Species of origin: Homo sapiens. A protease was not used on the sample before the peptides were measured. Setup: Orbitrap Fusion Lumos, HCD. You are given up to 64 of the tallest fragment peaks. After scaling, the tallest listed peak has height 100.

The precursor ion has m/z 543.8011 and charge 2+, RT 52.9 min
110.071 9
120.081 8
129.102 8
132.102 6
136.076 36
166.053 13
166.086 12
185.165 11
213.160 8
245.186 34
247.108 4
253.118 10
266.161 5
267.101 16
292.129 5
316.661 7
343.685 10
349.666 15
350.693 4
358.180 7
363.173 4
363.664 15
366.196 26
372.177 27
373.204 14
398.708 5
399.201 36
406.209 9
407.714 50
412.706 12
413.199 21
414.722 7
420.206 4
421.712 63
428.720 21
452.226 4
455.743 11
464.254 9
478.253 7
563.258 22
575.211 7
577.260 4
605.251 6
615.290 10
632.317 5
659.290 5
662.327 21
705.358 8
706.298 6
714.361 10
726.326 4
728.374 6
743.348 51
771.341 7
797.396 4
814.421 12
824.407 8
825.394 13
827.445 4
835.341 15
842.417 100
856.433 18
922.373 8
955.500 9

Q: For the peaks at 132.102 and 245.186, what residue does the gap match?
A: The residue matching the gap of 113.084 is leucine or isoleucine (L/I), residue mass 113.084.

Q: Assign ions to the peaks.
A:
ion	m/z
y1 +L	132.102
y2 +I	245.186
b2 +HK	266.161
b4 +DA	452.226
b5 +Y	615.290
b6 +Q	743.348
b6(2+)	372.177
b7 +V	842.417
b7(2+)	421.712
b8 +I	955.500
b8(2+)	478.253
b6-NH3	726.326
b6-NH3(2+)	363.664
b7-H2O	824.407
b7-NH3	825.394
b7-H2O(2+)	412.706
b7-NH3(2+)	413.199
a7	814.421
int. VI-CO	185.165
int. VI	213.160
int. YQ	292.129
imm H	110.071
imm Y	136.076

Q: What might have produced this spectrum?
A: HKDAYQVIL
Estimated confidence: 0.99
Alternative assignments: n/a

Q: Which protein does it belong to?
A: Apoptosis inhibitor 5 (API5, Q9BZZ5), residues 24 to 32.

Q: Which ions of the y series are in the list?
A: y1 and y2.